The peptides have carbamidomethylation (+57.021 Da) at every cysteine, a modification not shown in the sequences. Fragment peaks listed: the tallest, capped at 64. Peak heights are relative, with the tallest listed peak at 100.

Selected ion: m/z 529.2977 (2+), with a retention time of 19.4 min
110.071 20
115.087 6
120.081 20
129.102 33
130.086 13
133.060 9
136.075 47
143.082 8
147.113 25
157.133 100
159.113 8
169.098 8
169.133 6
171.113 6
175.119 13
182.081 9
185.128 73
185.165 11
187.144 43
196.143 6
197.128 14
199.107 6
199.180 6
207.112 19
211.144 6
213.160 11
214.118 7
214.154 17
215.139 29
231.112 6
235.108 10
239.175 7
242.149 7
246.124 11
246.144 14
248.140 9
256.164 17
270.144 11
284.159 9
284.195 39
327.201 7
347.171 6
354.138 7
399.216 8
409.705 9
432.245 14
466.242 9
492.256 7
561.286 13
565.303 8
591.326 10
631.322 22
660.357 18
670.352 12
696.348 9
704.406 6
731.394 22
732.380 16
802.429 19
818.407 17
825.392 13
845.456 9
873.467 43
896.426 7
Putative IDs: {"AIAAAVEGVEK": "75%", "ALAAAVEGVEK": "25%"}
These differ only by I and L, which have the same mass.
Measured neutral mass: 1056.581 Da
Annotation for the first candidate: y1 147.113 | y4 432.245 | y5 561.286 | y6 660.357 | y7 731.394 | y8 802.429 | y9 873.467 | b2 185.128 | b3 256.164 | b4 327.201 | y1-H2O 129.102 | y1-NH3 130.086 | a2 157.133 | int. AAA 214.118 | int. AAV 242.149
Looks chimeric with: YAEMVYAGR, 2+, precursor 530.25. Ions: y1 175.119 | b2 235.108 | y4 466.242 | y6 696.348 | y7 825.392 | y8 896.426

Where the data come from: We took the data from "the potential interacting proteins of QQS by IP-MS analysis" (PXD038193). The analysed material came from Arabidopsis thaliana. The sample: material: anthers; time: flower stage 12-15; genotype: QQS overexpression (35S:QQS-GFP); extract: anti-GFP immunoprecipitation. The digesting enzyme was trypsin. Measured on LTQ (HCD).